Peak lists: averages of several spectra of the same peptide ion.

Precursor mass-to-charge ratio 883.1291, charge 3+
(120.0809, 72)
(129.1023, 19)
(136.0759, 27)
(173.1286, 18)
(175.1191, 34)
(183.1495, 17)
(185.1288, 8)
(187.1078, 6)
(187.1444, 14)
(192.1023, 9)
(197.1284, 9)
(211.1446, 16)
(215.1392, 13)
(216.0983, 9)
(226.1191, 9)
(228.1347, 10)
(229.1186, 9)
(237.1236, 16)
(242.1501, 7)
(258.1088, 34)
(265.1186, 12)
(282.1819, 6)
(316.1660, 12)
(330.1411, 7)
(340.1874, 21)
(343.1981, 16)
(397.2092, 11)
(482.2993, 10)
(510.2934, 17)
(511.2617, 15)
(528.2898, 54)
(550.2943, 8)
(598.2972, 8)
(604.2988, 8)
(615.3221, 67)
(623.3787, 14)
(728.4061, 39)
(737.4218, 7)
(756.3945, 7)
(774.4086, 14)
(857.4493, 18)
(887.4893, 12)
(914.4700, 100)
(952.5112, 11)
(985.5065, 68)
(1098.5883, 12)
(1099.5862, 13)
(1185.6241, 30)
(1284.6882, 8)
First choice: YTPLEGLINSQFVSIAGEISPQQR (99%)
PTMs: none
Elemental formula: C118H187N31O38
Protein match: Iron-sulfur cluster assembly protein SufD (sufD, P77689)
Organism: Escherichia coli
Ion assignments: 120.08 is F immonium, 136.08 is Y immonium, 175.12 is y1, 183.15 is int. PL-CO, 185.13 is int. IA, 187.11 is int. VS, 211.14 is int. PL, 216.10 is int. SQ, 226.12 is int. PQ, 228.13 is int. IN, 237.12 is a2, 242.15 is int. IAG, 258.11 is int. AGE, 265.12 is b2, 330.14 is int. NSQ, 340.19 is int. PLE, 397.21 is int. PLEG, 510.29 is int. PLEGL, 511.26 is y4-NH3, 528.29 is y4, 598.30 is y5-NH3, 604.30 is b5, 615.32 is y5, 623.38 is int. PLEGLI, 728.41 is y6, 756.39 is b7-H2O, 774.41 is b7, 857.45 is y7, 887.49 is b8, 914.47 is y8, 985.51 is y9, 1098.59 is y10, 1099.59 is y10+i, 1185.62 is y11, 1284.69 is y12

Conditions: Source species: Escherichia coli. MS/MS fragmentation: HCD.